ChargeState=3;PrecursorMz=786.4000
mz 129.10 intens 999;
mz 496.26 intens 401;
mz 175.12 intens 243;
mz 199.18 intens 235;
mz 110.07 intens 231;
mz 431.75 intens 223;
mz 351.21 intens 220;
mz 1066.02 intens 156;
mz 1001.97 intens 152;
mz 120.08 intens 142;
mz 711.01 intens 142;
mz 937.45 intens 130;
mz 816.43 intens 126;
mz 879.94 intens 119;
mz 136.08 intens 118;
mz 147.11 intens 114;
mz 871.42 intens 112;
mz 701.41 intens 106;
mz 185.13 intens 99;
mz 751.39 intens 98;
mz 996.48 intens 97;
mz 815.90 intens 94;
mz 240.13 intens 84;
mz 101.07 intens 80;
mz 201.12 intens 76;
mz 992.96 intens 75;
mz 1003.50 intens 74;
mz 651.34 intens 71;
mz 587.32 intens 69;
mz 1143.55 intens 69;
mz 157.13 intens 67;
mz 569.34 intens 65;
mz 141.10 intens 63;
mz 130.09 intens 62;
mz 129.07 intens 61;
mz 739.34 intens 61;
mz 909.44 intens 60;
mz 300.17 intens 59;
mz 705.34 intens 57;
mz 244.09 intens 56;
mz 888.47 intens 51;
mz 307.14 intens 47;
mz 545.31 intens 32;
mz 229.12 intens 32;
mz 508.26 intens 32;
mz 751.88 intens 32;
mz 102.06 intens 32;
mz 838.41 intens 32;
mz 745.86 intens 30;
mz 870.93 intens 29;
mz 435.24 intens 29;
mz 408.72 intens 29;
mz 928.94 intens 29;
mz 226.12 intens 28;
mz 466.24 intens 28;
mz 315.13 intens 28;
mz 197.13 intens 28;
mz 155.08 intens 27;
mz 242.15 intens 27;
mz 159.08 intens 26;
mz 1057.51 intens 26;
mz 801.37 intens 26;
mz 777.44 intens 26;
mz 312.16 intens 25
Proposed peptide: LIKEDQEAEKLEDDIRQER [near certain, 99%]
PTMs: none
Calculated mass: 2356.1870 Da
Error: -3.8 ppm
Share of listed intensity explained: 36%
Bond coverage: 11 of 18
Organism: Homo sapiens
Residues whose order the peaks leave open: A8-E9, K10-E12, I15-E18
Fragment assignments:
101.07  Imm-Q
102.06  Imm-E
175.12  y1
199.18  a2
300.17  b5++
351.21  y5++
408.72  y6++
466.24  y7++
651.34  y10++
701.41  y5
751.39  y12++
815.90  y13++
816.43  y6
870.93  y14-H2O++
871.42  y14-NH3++
879.94  y14++
928.94  y15-NH3++
937.45  y15++
992.96  y16-H2O++
1001.97  y16++
1057.51  y17-NH3++
1066.02  y17++

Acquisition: The biological material was derived from Homo sapiens. The sample: material: peripheral blood mononuclear cells; treatment: inflammatory stimulation; extract: cytoplasmic protein fraction; method: Q Exactive, shotgun LC-MS/MS. Digestion was done with trypsin. Frag. method: HCD.